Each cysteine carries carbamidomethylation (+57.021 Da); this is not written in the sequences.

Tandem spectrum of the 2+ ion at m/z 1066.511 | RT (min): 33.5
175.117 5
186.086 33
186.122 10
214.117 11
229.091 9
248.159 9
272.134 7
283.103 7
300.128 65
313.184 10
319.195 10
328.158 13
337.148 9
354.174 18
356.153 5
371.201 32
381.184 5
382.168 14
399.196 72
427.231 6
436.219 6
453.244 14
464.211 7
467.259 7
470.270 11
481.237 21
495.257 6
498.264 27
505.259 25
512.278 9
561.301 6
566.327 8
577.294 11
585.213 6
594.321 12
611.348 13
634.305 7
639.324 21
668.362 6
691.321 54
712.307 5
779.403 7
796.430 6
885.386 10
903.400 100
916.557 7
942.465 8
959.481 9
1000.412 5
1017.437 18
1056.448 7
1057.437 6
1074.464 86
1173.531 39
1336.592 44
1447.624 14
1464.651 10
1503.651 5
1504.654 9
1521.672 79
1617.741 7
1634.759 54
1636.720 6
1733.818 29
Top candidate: ANNVVLGQYVGNPDGEGEATK (secure, 99%)
Chemical formula: C90H142N26O34
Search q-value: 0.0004
Taxon: Homo sapiens
Termini: one end was not made by the enzyme
Peak assignments:
175.117 5 ?
186.086 33 b2
186.122 10 internal-NV-28
214.117 11 internal-NV
229.091 9 internal-NN
248.159 9 y2
272.134 7 a3
283.103 7 b3-17
300.128 65 b3
313.184 10 internal-NVV
319.195 10 y3
328.158 13 internal-NNV
337.148 9 ?
354.174 18 ?
356.153 5 ?
371.201 32 a4
381.184 5 b4-18
382.168 14 b4-17
399.196 72 b4
427.231 6 ?
436.219 6 ?
453.244 14 ?
464.211 7 ?
467.259 7 ?
470.270 11 a5
481.237 21 b5-17
495.257 6 ?
498.264 27 b5
505.259 25 y5
512.278 9 ?
561.301 6 ?
566.327 8 ?
577.294 11 ?
585.213 6 internal-PDGEGE
594.321 12 b6-17
611.348 13 b6
634.305 7 y6
639.324 21 ?
668.362 6 b7
691.321 54 y7
712.307 5 ?
779.403 7 b8-17
796.430 6 b8
885.386 10 y9-18
903.400 100 y9
916.557 7 ?
942.465 8 b9-17
959.481 9 b9
1000.412 5 y10-17
1017.437 18 y10
1056.448 7 y11-18
1057.437 6 y11-17
1074.464 86 y11
1173.531 39 y12
1336.592 44 y13
1447.624 14 y14-17
1464.651 10 y14
1503.651 5 y15-18
1504.654 9 y15-17
1521.672 79 y15
1617.741 7 y16-17
1634.759 54 y16
1636.720 6 ?
1733.818 29 y17

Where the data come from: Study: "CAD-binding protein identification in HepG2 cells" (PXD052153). The sample derives from Homo sapiens. Peptides were produced with trypsin as the protease. Instrument used: Q Exactive. Fragmentation used: HCD.